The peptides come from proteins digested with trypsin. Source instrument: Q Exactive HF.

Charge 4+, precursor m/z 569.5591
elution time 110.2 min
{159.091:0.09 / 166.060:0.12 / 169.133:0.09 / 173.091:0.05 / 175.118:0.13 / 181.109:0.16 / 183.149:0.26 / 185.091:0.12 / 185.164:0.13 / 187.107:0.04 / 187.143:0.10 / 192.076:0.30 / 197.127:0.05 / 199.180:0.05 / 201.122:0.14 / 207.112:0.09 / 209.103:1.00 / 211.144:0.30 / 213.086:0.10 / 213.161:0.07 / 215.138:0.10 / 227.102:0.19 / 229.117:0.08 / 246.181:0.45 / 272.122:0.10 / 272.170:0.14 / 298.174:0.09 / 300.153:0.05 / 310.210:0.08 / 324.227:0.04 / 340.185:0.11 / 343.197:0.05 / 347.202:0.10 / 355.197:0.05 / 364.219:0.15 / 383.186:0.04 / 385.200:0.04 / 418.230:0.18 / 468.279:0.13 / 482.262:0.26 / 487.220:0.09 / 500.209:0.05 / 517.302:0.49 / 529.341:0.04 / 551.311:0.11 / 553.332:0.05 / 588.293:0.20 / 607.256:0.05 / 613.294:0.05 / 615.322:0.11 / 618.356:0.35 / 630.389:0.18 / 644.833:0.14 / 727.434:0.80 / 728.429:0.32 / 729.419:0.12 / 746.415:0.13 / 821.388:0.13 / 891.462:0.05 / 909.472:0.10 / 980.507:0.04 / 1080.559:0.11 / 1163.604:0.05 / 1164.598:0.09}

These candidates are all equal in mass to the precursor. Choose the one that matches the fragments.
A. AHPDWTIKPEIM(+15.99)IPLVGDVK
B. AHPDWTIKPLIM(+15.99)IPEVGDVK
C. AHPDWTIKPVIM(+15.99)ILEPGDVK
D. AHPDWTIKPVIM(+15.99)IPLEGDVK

Choice A, AHPDWTIKPEIM(+15.99)IPLVGDVK.

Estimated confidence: confident, 99%
Assigned peaks:
  246.181 y2
  181.109 y3++
  418.230 y4
  517.302 y5
  630.389 y6
  727.434 y7
  364.219 y7++
  209.103 b2
  607.256 b5
  821.388 b7
  588.293 b10++
  644.833 b11++
  343.197 y3-H2O
  183.149 int. IP-CO
  185.091 int. PD-CO
  185.164 int. LV-CO
  187.143 int. TI-CO
  197.127 int. TI-H2O
  211.144 int. IP
  213.086 int. PD
  213.161 int. LV
  215.138 int. TI
  227.102 int. PE
  272.122 int. VGD
  310.210 int. PLV
  324.227 int. IPL
  340.185 int. PEI
  355.197 int. KPE
  468.279 int. IKPE
  482.262 int. PLVGD
  487.220 int. PEIM(+15.99)
  500.209 int. PDWT
  613.294 int. PDWTI
  159.091 imm(W)